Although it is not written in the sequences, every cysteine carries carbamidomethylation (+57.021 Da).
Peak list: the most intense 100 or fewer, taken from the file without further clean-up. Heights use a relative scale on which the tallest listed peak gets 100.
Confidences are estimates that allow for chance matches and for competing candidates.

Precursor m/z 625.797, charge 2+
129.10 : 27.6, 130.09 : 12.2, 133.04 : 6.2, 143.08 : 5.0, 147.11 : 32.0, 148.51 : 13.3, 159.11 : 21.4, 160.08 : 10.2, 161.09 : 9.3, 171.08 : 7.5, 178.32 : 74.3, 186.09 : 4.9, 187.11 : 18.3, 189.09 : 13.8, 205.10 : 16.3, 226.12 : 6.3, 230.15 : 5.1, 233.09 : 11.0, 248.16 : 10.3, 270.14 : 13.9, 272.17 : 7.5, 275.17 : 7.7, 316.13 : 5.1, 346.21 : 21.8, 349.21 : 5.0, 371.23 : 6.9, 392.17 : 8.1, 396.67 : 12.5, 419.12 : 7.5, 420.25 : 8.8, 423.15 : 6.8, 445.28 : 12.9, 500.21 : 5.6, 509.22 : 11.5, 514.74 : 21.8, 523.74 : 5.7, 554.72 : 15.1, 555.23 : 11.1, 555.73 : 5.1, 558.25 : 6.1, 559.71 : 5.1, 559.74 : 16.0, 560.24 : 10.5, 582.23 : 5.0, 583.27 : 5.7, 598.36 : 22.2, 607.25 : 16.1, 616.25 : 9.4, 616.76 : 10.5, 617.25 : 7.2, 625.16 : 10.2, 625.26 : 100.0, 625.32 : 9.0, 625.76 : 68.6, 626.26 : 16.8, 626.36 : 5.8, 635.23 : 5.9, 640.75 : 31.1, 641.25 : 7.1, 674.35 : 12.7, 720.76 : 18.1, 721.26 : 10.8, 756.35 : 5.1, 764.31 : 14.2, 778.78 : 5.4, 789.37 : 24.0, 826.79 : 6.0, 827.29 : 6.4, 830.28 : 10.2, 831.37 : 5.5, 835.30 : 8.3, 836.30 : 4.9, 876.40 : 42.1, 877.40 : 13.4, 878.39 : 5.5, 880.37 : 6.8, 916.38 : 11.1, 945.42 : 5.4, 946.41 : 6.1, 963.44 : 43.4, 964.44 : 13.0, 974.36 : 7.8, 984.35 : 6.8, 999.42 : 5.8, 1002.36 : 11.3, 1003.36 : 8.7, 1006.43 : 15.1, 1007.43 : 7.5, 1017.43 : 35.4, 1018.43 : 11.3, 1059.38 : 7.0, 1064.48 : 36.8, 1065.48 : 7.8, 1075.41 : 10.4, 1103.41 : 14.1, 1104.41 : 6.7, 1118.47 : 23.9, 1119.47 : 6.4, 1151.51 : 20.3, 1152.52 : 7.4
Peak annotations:
| m/z | ion |
|---|---|
| 147.11 | y1 |
| 275.17 | y2 |
| 346.21 | y3 |
| 445.28 | y4 |
| 674.35 | y6 |
| 789.37 | y7 |
| 876.40 | y8 |
| 963.44 | y9 |
| 1064.48 | y10 |
| 1151.51 | y11 |
| 187.11 | b2 |
| 129.10 | y1-18 |
| 130.09 | y1-17 |
| 945.42 | y9-18 |
| 946.41 | y9-17 |
| 523.74 | y10-18^2+ |
| 270.14 | b3-18 |
| 159.11 | a2 |
| 964.44 | y9 M+1 |
| 1065.48 | y10 M+1 |
| 1152.52 | y11 M+1 |
Proposed peptide: VSTSSDNDVAQK
Confidence in the match: near certain, 99%
Matched intensity: 28%
Cleavages seen: 10 of 11
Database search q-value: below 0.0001
Order not shown by the fragments: N7-D8

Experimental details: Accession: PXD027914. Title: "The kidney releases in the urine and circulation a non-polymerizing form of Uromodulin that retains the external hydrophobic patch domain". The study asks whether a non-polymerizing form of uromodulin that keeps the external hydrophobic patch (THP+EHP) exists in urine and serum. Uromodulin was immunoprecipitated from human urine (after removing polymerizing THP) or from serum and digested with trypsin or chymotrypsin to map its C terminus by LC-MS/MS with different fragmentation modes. The sample: organism: Homo sapiens; method: Orbitrap Fusion Lumos, trypsin digest, EThcD. Enzyme: trypsin. For these spectra the fragmentation method was HCD.